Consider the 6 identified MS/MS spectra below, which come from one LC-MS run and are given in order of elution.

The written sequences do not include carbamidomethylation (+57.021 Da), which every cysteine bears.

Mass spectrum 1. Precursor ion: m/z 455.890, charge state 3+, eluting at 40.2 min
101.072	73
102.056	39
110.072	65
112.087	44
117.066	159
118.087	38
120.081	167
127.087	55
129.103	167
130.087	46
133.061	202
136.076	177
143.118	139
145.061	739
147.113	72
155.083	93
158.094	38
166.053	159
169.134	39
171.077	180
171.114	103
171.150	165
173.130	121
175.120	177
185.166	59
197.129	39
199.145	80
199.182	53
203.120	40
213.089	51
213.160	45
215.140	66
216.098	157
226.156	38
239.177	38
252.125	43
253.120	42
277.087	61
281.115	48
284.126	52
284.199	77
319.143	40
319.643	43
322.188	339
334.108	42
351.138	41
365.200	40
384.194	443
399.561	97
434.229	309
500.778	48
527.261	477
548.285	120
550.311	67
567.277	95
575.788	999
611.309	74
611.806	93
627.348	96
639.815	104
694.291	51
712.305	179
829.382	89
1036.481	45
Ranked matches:
- SGAPGEYRPEFR - 0.99
Share of listed intensity explained: 61% | Bonds covered: 8 of 11 | From protein: Plectin/eS10 N-terminal domain-containing protein (AXG93_773s1910, A0A176WA08) | Position in protein: 160-171 | Neutral mass: 1364.648 Da | Order not fixed by the main ion series: G5-E6, Y7-R8, P9-E10
Matched peaks: y1 at 175.120, y2 at 322.188, y4 at 548.285, y6^2 at 434.229, y8^2 at 527.261, y9^2 at 575.788, y9^3 at 384.194, y10^2 at 611.309, y11^2 at 639.815, b2 at 145.061, b3 at 216.098, y1-17 at 158.094, y8-17 at 1036.481, y9-17^2 at 567.277, a2 at 117.066, internal PG-28 at 127.087, internal PG at 155.083, internal PGE at 284.126, immonium E at 102.056, immonium R-17 at 112.087, immonium F at 120.081, immonium Y at 136.076, y10^2+i at 611.806

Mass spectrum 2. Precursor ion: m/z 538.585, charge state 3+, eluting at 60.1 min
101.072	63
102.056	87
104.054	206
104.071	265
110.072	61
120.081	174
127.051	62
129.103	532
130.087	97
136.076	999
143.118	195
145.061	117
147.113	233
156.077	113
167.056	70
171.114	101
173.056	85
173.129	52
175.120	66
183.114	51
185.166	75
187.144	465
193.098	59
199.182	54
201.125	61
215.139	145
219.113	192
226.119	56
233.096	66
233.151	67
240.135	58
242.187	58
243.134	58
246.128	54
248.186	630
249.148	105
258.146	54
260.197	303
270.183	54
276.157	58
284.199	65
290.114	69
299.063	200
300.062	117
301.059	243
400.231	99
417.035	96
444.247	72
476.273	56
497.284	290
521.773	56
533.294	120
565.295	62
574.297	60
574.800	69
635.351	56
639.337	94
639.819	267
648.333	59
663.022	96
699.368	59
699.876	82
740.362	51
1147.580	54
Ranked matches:
- DGYMEEDKLTGDLK - 0.90
Share of listed intensity explained: 39% | Bonds covered: 6 of 13 | Neutral mass: 1612.733 Da | Order not fixed by the main ion series: D1-G2, E5-L9, T10-D12
Matched peaks: y1 at 147.113, y2 at 260.197, y5 at 533.294, y10 at 1147.580, y10^2 at 574.297, y11^2 at 639.819, b2 at 173.056, y1-18 at 129.103, y1-17 at 130.087, y2-18 at 242.187, y5-18^2 at 258.146, y10-18^2 at 565.295, a2 at 145.061, immonium E at 102.056, immonium M at 104.054, immonium Y at 136.076, y10^2+i at 574.800

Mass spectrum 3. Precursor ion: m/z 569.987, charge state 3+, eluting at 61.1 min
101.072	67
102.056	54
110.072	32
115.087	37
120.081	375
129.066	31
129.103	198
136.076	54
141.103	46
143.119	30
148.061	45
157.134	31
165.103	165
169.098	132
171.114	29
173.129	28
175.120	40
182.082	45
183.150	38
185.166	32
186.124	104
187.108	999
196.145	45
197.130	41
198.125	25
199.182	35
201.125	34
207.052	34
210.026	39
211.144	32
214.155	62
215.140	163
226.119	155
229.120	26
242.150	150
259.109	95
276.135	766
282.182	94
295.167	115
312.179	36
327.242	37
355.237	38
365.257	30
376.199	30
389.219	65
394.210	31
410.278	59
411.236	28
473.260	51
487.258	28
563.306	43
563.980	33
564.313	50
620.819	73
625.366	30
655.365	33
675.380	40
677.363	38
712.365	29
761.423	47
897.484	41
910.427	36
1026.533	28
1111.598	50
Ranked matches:
- QILLDVELENKHTR - 0.90
Share of listed intensity explained: 15% | Bonds covered: 8 of 13 | Neutral mass: 1706.939 Da | Order not fixed by the main ion series: Q1-I2, L8-E9, N10-T13
Matched peaks: y1 at 175.120, y5 at 655.365, y7 at 897.484, y8 at 1026.533, y9^2 at 563.306, y10^2 at 620.819, y11^2 at 677.363, b2 at 242.150, b3 at 355.237, a1 at 101.072, a2 at 214.155, a3 at 327.242, precursor-18^3 at 563.980, precursor-17^3 at 564.313, immonium E at 102.056, immonium H at 110.072

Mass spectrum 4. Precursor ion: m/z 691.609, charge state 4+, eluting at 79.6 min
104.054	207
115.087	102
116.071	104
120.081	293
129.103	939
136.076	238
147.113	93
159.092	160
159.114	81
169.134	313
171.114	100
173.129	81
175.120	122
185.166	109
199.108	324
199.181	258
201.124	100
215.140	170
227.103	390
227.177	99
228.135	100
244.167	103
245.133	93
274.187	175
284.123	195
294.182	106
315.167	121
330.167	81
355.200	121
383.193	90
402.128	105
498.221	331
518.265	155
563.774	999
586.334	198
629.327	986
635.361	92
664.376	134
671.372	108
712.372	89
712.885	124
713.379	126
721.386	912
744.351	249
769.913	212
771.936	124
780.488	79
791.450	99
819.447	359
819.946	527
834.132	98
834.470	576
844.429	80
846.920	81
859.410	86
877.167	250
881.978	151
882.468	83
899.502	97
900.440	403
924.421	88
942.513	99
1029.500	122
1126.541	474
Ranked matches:
- WKRPIVFLNDGDPVPEGVDPEEVR - 0.90
Share of listed intensity explained: 56% | Bonds covered: 10 of 23 | From protein: Protein MULTIPLE CHLOROPLAST DIVISION SITE 1 (AXG93_3242s1170, A0A176WJG0) | Position in protein: 284-307 | Neutral mass: 2762.407 Da | Order not fixed by the main ion series: W1-V6, F7-D10, G11-D12, P15-E16, G17-V18, P20-E22
Matched peaks: y1 at 175.120, y2 at 274.187, y5 at 629.327, y5^2 at 315.167, y6 at 744.351, y8 at 900.440, y10 at 1126.541, y10^2 at 563.774, b6 at 780.488, b10^2 at 635.361, b12^2 at 721.386, b13^2 at 769.913, b14^2 at 819.447, b19^3 at 712.372, internal PE-28 at 199.108, internal PE at 227.103, internal LN at 228.135, internal PEG at 284.123, internal PVP at 294.182, internal VPEG at 383.193, internal NDGD at 402.128, internal PEGVD at 498.221, immonium F at 120.081, immonium W at 159.092, b14^2+i at 819.946

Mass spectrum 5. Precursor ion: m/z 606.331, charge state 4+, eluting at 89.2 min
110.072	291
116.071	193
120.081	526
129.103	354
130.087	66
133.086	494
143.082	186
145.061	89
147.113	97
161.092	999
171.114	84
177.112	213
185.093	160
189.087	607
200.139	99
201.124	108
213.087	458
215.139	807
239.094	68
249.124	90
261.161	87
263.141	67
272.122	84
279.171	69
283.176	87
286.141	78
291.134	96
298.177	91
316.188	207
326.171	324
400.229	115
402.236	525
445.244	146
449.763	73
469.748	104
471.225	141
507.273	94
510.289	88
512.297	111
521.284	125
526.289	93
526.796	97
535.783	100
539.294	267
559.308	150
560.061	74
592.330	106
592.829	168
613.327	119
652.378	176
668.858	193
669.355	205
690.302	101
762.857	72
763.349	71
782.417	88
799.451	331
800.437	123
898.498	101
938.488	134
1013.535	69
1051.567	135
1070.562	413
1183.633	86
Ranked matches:
- TSPDLLAKGENIIGDVFIHPSAK - 0.99
Share of listed intensity explained: 60% | Bonds covered: 11 of 22 | Neutral mass: 2421.295 Da | Order not fixed by the main ion series: T1-S2, D4-I12, P20-A22
Matched peaks: y1 at 147.113, y4 at 402.236, y5 at 539.294, y6 at 652.378, y7 at 799.451, y7^2 at 400.229, y8 at 898.498, y8^2 at 449.763, y9 at 1013.535, y9^2 at 507.273, y10 at 1070.562, y10^2 at 535.783, y11 at 1183.633, y11^2 at 592.330, y21^4 at 559.308, b2 at 189.087, b3 at 286.141, y1-18 at 129.103, y1-17 at 130.087, y2-18 at 200.139, y2-17 at 201.124, y5-18 at 521.284, y7-17 at 782.417, a2 at 161.092, internal IG at 171.114, internal SP at 185.093, internal PD at 213.087, internal FI at 261.161, internal GDV at 272.122, internal PDL at 326.171, internal PDLLA at 510.289, immonium H at 110.072, immonium F at 120.081

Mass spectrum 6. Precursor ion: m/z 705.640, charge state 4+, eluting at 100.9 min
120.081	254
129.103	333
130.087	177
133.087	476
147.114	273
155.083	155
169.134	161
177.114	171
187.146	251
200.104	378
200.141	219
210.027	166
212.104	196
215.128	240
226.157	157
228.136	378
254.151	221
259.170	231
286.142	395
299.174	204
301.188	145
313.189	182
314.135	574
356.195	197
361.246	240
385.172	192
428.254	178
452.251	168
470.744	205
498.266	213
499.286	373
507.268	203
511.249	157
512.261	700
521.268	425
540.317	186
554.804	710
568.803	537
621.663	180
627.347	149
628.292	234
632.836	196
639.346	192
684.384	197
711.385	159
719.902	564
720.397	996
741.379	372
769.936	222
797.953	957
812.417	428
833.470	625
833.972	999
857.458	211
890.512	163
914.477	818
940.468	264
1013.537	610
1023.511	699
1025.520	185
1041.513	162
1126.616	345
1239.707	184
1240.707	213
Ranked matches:
- (+42.01)-GDVAKDLAAGTLAGVAQLLVGHPFDTIK - 0.99
Share of listed intensity explained: 79% | Bonds covered: 19 of 27 | Neutral mass: 2818.531 Da | Order not fixed by the main ion series: G1-V3, K5-D6, A9-G10, G14-V15, P23-D25, T26-I27
Matched peaks: y1 at 147.114, y3 at 361.246, y6 at 720.397, y7 at 857.458, y8 at 914.477, y9 at 1013.537, y9^2 at 507.268, y10 at 1126.616, y11 at 1239.707, y12^2 at 684.384, y13^2 at 719.902, y15^2 at 797.953, y16^2 at 833.470, y18^3 at 627.347, b3 at 314.135, b4 at 385.172, b6 at 628.292, b7 at 741.379, b8 at 812.417, b10 at 940.468, b10^2 at 470.744, b11 at 1041.513, b11^2 at 521.268, y1-18 at 129.103, y1-17 at 130.087, y9-18^2 at 498.266, y10-18^2 at 554.804, y13-17^2 at 711.385, b11-18 at 1023.511, b11-18^2 at 512.261, b12-18^2 at 568.803, b14-18^2 at 632.836, a3 at 286.142, internal AQ at 200.104, internal AK at 200.141, internal AGV at 228.136, internal VAQ at 299.174, internal AQL at 313.189, internal GVAQ at 356.195, internal AKDL at 428.254, immonium F at 120.081, y16^2+i at 833.972, y11+i at 1240.707

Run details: Organism(s): Marchantia polymorpha. Digested with trypsin. The instrument was Q Exactive, and the fragmentation method was HCD.